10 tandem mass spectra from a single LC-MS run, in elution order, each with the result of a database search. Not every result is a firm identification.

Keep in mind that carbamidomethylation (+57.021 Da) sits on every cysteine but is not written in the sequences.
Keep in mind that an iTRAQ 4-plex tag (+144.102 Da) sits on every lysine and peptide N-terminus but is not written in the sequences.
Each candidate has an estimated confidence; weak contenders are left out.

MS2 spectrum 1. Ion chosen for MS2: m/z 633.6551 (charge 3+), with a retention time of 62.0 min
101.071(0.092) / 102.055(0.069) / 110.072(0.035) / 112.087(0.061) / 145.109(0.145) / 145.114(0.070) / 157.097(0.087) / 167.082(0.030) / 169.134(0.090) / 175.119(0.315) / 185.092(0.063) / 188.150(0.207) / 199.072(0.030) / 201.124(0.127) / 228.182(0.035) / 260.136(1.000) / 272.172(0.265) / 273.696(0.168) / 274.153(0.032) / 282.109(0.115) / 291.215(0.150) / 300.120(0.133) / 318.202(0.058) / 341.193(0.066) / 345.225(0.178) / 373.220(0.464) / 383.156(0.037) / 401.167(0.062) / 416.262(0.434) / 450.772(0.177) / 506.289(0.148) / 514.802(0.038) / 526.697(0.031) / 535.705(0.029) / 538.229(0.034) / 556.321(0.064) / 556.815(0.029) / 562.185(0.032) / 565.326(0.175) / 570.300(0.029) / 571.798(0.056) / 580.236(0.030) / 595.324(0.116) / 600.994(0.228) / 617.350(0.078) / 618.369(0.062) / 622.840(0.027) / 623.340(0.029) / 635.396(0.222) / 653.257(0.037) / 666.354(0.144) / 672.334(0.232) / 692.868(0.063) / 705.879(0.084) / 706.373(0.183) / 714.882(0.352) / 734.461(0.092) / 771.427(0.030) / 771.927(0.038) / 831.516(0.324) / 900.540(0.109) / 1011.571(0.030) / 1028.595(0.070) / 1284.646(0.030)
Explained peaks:
  101.07 imm. Q
  112.09 imm. R-NH3
  145.11 whole tag
  157.10 PS-CO internal
  167.08 PS-H2O internal
  175.12 y1
  185.09 PS internal
  260.14 b1
  282.11 PSD-H2O internal
  300.12 PSD internal
  318.20 y4²⁺
  345.23 a2
  373.22 b2
  401.17 PSDT internal
  416.26 y6²⁺
  450.77 y7-H3PO4²⁺
  514.80 y8-H3PO4²⁺
  565.33 y9-H3PO4²⁺
  600.99 parent-H3PO4³⁺
  618.37 y4-NH3
  622.84 y10-H3PO4²⁺
  623.34 y10-H3PO4²⁺+i
  635.40 y4
  666.35 y11-H3PO4²⁺
  672.33 b5
  714.88 y12-H3PO4²⁺
  734.46 y5
  771.43 y13-H3PO4²⁺
  771.93 y13-H3PO4²⁺+i
  831.52 y6
  900.54 y7-H3PO4
  1028.60 y8-H3PO4
Suggested sequence: DIPSDTQS[Phospho]PVSTKR - firm
Mods: phosphorylation on S8 | Share of listed intensity explained: 69% | Observed mass: 1897.943 Da

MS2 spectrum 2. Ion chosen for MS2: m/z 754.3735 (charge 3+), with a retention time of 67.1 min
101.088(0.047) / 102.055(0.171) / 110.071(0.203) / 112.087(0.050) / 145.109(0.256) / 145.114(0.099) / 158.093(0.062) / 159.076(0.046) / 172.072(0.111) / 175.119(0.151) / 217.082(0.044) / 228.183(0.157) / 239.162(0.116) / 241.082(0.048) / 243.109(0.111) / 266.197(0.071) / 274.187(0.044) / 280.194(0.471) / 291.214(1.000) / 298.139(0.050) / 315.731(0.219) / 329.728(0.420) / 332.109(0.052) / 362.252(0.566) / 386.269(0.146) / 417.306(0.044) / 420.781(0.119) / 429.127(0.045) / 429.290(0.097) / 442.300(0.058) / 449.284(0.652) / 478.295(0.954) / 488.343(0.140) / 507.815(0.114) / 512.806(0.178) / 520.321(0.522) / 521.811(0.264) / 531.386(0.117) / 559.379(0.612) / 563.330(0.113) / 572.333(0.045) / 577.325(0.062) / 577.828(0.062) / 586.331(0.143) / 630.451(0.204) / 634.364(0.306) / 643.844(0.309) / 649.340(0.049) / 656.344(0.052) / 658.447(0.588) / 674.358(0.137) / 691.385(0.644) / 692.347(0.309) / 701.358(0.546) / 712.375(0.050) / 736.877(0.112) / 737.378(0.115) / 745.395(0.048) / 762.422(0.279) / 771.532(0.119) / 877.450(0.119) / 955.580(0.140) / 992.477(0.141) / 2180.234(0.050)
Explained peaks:
  102.06 imm. E
  145.11 whole tag
  159.08 AS internal
  172.07 GN internal
  217.08 SE internal
  243.11 AGN internal
  274.19 y1-NH3
  280.19 b3²⁺
  291.21 y1
  329.73 b4²⁺
  332.11 DSE internal
  362.25 y2
  386.27 b5²⁺
  417.31 b1
  420.78 b6-H3PO4²⁺
  449.28 y3
  478.30 b7-H3PO4²⁺
  488.34 b2
  520.32 y4
  521.81 b8-H3PO4²⁺
  531.39 a3
  559.38 b3
  586.33 b9-H3PO4²⁺
  630.45 a4
  634.36 y5
  643.84 b10-H3PO4²⁺
  658.45 b4
  674.36 y6-NH3
  691.39 y6
  701.36 b11-H3PO4²⁺
  736.88 b12-H3PO4²⁺
  737.38 b12-H3PO4²⁺+i
  745.40 y7-NH3
  762.42 y7
  771.53 b5
  877.45 y8
  955.58 b7-H3PO4
  992.48 y9
Suggested sequence: KAAVLS[Phospho]DSEDDAGNASAK - firm
Mods: phosphorylation on S6 | Share of listed intensity explained: 81% | Observed mass: 2260.099 Da

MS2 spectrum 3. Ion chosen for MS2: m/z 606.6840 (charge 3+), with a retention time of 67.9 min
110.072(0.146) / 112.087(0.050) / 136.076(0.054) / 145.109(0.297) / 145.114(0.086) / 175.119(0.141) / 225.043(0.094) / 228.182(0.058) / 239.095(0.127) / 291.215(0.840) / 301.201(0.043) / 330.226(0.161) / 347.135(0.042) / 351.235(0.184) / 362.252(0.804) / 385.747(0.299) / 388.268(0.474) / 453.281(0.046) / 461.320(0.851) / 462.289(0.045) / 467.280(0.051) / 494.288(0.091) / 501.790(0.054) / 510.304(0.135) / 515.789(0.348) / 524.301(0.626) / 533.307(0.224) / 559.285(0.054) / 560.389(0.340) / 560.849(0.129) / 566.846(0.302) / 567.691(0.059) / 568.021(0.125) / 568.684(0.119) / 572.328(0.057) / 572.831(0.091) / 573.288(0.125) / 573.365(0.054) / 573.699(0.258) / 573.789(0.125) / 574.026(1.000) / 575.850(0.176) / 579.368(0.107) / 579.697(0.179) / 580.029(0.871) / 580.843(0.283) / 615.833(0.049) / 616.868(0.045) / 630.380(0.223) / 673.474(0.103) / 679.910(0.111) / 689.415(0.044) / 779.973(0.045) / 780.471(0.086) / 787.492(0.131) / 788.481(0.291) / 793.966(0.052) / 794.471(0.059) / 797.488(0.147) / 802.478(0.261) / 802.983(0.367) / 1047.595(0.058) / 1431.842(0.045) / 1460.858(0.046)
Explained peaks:
  112.09 imm. R-NH3
  136.08 imm. Y
  145.11 whole tag
  291.22 y1
  351.24 b3²⁺
  362.25 y2
  385.75 b4-H3PO4²⁺
  461.32 y3
  467.28 b5-H3PO4²⁺
  510.30 y8-H3PO4²⁺
  524.30 b6-H3PO4²⁺
  560.39 y4
  573.29 b6²⁺
  573.79 b6²⁺+i
  574.03 parent-H3PO4³⁺
  580.84 b7-H3PO4²⁺
  630.38 b8-H3PO4²⁺
  673.47 y5
  679.91 b9-H3PO4²⁺
  1047.60 b6-H3PO4
Suggested sequence: KQRS[Phospho]YNLVVAK - firm
Mods: phosphorylation on S4 | Share of listed intensity explained: 50% | Observed mass: 1817.030 Da

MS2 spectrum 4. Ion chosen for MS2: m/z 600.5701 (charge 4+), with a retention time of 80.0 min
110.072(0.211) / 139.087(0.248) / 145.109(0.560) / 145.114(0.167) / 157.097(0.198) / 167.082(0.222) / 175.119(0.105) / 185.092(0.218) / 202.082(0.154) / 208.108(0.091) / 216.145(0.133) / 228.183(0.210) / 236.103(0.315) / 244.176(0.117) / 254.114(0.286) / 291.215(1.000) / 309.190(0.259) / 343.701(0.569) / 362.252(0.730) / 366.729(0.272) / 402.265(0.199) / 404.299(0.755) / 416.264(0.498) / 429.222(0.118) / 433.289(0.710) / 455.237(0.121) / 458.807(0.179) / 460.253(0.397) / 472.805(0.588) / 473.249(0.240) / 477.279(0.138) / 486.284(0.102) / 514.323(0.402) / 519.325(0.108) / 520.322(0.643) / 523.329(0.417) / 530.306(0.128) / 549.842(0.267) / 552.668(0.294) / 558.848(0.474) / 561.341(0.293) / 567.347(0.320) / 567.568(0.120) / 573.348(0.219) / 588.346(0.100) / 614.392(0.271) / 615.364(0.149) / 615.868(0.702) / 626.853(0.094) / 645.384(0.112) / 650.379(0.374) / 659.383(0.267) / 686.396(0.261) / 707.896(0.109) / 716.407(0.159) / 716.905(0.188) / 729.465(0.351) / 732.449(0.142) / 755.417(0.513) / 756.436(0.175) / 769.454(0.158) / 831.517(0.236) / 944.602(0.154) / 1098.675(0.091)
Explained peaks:
  145.11 whole tag
  157.10 PS-CO internal
  167.08 PS-H2O internal
  185.09 PS internal
  202.08 NS internal
  244.18 b1
  291.22 y1
  309.19 y5²⁺
  343.70 y6-H3PO4²⁺
  362.25 y2
  366.73 b4²⁺
  416.26 b5²⁺
  433.29 y3
  460.25 b3
  472.81 b6²⁺
  514.32 b7-H2O²⁺
  520.32 y4
  523.33 b7²⁺
  549.84 b8-H2O²⁺
  558.85 b8²⁺
  588.35 TDKV internal
  615.87 b9²⁺
  650.38 b10-H2O²⁺
  659.38 b10²⁺
  686.40 y6-H3PO4
  707.90 b11-NH3²⁺
  716.41 b11²⁺
  716.91 b11²⁺+i
  732.45 b4
  831.52 b5
  944.60 b6
  1098.68 b8-H2O
Suggested sequence: VTDKVLTANSNPSS[Phospho]PSAAK - good
Mods: phosphorylation on S14 | Share of listed intensity explained: 62% | Observed mass: 2398.251 Da

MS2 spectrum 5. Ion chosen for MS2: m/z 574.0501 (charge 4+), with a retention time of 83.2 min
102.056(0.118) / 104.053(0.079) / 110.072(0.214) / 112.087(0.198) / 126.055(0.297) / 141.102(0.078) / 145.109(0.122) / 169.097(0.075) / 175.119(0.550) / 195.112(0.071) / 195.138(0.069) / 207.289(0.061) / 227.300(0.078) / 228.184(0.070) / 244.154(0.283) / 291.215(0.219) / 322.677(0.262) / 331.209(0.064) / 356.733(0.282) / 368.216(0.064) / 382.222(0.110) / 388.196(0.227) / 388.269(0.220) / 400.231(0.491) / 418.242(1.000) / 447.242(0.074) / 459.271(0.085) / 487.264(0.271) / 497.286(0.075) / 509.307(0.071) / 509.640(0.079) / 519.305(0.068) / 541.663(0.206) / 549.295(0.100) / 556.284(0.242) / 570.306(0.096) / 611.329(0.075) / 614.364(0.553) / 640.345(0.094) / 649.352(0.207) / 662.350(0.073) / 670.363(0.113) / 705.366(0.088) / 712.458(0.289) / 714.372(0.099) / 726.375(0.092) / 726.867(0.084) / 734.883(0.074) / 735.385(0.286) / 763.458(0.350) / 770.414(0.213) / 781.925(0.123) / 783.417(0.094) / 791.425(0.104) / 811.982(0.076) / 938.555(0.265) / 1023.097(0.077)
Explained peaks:
  102.06 imm. E
  112.09 imm. R-NH3
  145.11 whole tag
  175.12 y1
  322.68 y5²⁺
  331.21 b2
  400.23 b3-H2O
  418.24 b3
  497.29 b4-H2O
  570.31 y9-H3PO4²⁺
  614.36 b5
  670.36 y11-H3PO4²⁺
  734.88 y12-H3PO4²⁺
  791.43 y13-H3PO4²⁺
Suggested sequence: VSSPVLETVQQRT[Phospho]PSRER - fair or VSSPVLETVQQRTPS[Phospho]RER - speculative
Observed mass: 2292.171 Da

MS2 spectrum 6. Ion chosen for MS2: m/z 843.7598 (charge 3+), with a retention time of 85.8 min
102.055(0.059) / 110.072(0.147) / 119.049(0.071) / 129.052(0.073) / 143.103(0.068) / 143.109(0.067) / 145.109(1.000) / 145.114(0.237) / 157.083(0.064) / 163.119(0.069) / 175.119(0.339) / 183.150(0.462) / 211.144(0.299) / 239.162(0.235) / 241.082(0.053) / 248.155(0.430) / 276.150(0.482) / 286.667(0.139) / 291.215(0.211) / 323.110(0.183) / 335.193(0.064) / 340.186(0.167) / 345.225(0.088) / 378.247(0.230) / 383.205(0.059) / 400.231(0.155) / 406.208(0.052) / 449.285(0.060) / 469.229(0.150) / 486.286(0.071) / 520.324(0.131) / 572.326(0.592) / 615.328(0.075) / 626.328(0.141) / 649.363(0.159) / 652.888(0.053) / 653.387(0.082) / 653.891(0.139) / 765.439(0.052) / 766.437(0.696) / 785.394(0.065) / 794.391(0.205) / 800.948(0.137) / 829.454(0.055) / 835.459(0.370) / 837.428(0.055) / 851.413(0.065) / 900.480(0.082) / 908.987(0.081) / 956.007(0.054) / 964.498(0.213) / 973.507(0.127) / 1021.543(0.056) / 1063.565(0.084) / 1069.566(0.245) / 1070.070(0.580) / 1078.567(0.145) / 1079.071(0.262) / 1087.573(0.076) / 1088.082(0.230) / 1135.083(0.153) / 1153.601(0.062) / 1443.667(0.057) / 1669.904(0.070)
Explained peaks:
  102.06 imm. E
  145.11 whole tag
  248.16 a1
  276.15 b1
  291.22 y1
  340.19 PIE internal
  378.25 y2
  449.29 y3
  469.23 PIEE internal
  486.29 b3
  520.32 y4
  615.33 b4
  649.36 y5
  653.39 y9²⁺
  766.44 y11²⁺
  800.95 y12-H3PO4²⁺
  908.99 y14-H3PO4²⁺
  973.51 y15-H3PO4²⁺
  1078.57 y17-H3PO4²⁺
  1079.07 y17-H3PO4²⁺+i
Suggested sequence: MPIEESS[Phospho]PEKVREEAASK - good
Mods: phosphorylation on S7 | Share of listed intensity explained: 42% | Observed mass: 2528.258 Da

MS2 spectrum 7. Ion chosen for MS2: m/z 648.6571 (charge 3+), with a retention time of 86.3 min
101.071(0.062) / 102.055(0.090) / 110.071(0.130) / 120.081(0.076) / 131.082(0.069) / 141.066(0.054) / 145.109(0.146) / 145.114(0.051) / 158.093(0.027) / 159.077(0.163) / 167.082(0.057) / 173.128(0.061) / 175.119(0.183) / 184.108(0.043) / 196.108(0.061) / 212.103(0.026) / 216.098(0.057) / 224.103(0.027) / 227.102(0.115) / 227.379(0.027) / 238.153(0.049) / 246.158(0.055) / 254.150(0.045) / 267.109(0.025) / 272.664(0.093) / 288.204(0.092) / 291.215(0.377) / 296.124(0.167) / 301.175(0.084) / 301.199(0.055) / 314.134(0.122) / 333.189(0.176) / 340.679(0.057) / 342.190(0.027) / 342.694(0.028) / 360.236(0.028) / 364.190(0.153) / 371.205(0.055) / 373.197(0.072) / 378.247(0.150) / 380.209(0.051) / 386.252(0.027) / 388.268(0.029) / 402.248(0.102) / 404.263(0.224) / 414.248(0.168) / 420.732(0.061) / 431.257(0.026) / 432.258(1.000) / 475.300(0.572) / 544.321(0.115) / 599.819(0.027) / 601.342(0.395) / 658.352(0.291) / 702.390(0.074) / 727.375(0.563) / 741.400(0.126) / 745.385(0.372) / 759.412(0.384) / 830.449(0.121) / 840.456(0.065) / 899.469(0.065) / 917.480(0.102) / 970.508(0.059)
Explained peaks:
  102.06 imm. E
  131.08 AS-CO internal
  141.07 AS-H2O internal
  145.11 whole tag
  159.08 AS internal
  216.10 SAG internal
  227.10 PE internal
  238.15 y3²⁺
  246.16 b1
  272.66 y4-H3PO4²⁺
  291.22 y1
  296.12 PES-H2O internal
  301.18 y5-H3PO4²⁺
  314.13 PES internal
  333.19 b2
  360.24 y2-H2O
  378.25 y2
  380.21 y7-H3PO4²⁺
  404.26 a3
  414.25 b3-H2O
  432.26 b3
  475.30 y3
  544.32 y4-H3PO4
  601.34 y5-H3PO4
  658.35 b5
  702.39 y6-H3PO4
  727.38 b6-H2O
  745.39 b6
  759.41 y7-H3PO4
  830.45 y8-H3PO4
  840.46 b7-H2O
  917.48 y9-H3PO4
Suggested sequence: TSVPESIASAGTGS[Phospho]PSK - firm
Mods: phosphorylation on S14 | Share of listed intensity explained: 77% | Observed mass: 1942.949 Da

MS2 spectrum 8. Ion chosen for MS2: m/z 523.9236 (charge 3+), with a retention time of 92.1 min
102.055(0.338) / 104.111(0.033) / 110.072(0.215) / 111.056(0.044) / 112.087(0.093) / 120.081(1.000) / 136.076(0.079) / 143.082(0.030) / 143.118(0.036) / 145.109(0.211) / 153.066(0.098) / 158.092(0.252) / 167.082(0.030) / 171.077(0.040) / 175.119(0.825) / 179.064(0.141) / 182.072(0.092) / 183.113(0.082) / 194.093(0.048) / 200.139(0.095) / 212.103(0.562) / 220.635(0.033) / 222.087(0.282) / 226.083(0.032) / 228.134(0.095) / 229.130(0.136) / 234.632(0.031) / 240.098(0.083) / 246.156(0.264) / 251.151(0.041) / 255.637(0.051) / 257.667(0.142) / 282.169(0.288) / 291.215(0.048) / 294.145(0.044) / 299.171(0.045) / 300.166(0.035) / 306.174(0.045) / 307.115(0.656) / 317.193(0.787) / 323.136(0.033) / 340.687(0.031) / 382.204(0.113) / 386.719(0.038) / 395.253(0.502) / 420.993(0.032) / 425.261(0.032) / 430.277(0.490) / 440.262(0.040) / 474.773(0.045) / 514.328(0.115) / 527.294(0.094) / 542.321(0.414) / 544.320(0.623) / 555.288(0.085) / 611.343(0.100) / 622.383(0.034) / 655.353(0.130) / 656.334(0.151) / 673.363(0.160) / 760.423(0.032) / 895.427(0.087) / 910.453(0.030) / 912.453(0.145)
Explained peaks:
  102.06 imm. E
  110.07 imm. H
  112.09 imm. R-NH3
  120.08 imm. F
  143.08 AA internal
  145.11 whole tag
  158.09 y1-NH3
  175.12 y1
  200.14 NL-CO internal
  228.13 NL internal
  229.13 y2-NH3
  246.16 y2
  282.17 b1
  299.17 NLA internal
  300.17 y3-NH3
  306.17 b4-H3PO4²⁺
  317.19 y3
  395.25 b2
  430.28 y4
  514.33 a3
  527.29 y5-NH3
  542.32 b3
  544.32 y5
  611.34 b4-H3PO4
  655.35 y6-H2O
  656.33 y6-NH3
  673.36 y6
Suggested sequence: HLFS[Phospho]STENLAAR - good or HLFSS[Phospho]TENLAAR - speculative
Mods: phosphorylation on S4 | Share of listed intensity explained: 68% | Observed mass: 1568.749 Da

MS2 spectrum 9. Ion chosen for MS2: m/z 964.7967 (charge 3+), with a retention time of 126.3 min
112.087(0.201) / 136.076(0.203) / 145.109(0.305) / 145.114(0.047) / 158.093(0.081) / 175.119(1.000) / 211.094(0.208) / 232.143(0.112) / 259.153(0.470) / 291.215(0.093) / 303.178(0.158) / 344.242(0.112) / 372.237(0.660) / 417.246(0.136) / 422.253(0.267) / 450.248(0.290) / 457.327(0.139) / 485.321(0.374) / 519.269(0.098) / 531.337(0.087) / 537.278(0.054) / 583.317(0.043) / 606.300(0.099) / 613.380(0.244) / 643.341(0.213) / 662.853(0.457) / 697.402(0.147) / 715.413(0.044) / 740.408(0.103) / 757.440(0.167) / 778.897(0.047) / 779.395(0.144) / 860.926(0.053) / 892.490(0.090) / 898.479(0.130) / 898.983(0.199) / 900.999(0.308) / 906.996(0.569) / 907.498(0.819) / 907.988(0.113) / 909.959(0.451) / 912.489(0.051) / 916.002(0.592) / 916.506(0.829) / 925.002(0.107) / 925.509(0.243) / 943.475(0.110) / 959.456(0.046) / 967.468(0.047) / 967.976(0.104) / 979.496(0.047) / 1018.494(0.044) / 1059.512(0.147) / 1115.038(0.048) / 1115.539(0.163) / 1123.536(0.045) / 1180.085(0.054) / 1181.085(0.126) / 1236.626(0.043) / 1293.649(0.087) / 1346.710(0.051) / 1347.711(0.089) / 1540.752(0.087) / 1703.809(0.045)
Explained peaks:
  112.09 imm. R-NH3
  136.08 imm. Y
  145.11 whole tag
  158.09 y1-NH3
  175.12 y1
  259.15 b1
  344.24 a2
  372.24 b2
  417.25 y3
  457.33 a3
  485.32 b3
  613.38 b4
  643.34 y5
  662.85 y11²⁺
  778.90 y13-H3PO4²⁺
  909.96 y15-H3PO4²⁺
  912.49 b7-CH4SO
  959.46 b7-NH3
  967.47 y16-H3PO4²⁺
  967.98 y16-H3PO4²⁺+i
Suggested sequence: NLLQM[Oxidation]TDVYYS[Phospho]PTNVRNPELER - firm
Mods: oxidation on M5 and phosphorylation on S11 | Share of listed intensity explained: 42% | Observed mass: 2891.368 Da

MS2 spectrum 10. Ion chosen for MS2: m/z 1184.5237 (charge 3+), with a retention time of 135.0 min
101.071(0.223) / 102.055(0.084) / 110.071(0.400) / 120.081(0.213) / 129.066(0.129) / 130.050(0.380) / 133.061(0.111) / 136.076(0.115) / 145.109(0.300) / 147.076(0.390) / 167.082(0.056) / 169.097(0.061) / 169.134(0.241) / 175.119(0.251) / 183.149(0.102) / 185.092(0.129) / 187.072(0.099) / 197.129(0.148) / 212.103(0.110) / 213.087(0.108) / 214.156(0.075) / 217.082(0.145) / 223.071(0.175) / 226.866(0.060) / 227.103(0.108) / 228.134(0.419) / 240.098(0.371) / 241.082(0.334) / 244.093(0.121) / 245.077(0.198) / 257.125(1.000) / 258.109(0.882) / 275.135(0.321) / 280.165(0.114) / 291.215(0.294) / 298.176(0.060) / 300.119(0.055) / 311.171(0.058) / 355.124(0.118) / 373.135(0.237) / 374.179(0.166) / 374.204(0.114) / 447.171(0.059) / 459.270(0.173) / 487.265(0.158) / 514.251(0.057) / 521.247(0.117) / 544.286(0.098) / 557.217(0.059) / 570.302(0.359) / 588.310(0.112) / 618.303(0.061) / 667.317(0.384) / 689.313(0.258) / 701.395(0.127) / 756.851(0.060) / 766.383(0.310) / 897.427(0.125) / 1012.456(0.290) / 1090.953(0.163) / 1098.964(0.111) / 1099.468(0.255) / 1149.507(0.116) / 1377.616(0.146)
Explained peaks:
  101.07 imm. Q
  102.06 imm. E
  110.07 imm. H
  129.07 y1-H2O
  130.05 y1-NH3
  136.08 imm. Y
  145.11 whole tag
  147.08 y1
  257.13 y2-H2O
  258.11 y2-NH3
  275.14 y2
  280.17 PVT-H2O internal
  298.18 PVT internal
  311.17 NPV internal
  355.12 NEE-H2O internal
  373.14 NEE internal
  374.20 y3
  447.17 TTDE internal
  514.25 PVTTD internal
  521.25 b4-H2O
  667.32 b5
  689.31 b11²⁺
  766.38 b6
  897.43 b7
  1012.46 b8
  1098.96 b18-H3PO4²⁺
  1099.47 b18-H3PO4²⁺+i
  1149.51 b9
  1377.62 b11
Suggested sequence: GSSYQVMDHLDYS[Phospho]TNEENPVTTDEQIVQQ - tentative or GSSYQVMDHLDYST[Phospho]NEENPVTTDEQIVQQ - speculative or GSSYQVMDHLDY[Phospho]STNEENPVTTDEQIVQQ - speculative
Observed mass: 3550.549 Da

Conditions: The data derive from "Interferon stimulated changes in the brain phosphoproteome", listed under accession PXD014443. The sample material stems from Mus musculus. Urea/thiourea lysis, reduction/alkylation, trypsin digestion, 4-plex iTRAQ labelling, phosphopeptide enrichment into single, multi and non-phosphorylated pools, offline HILIC fractionation (10 fractions), DDA on Q Exactive Plus. Digestion: trypsin.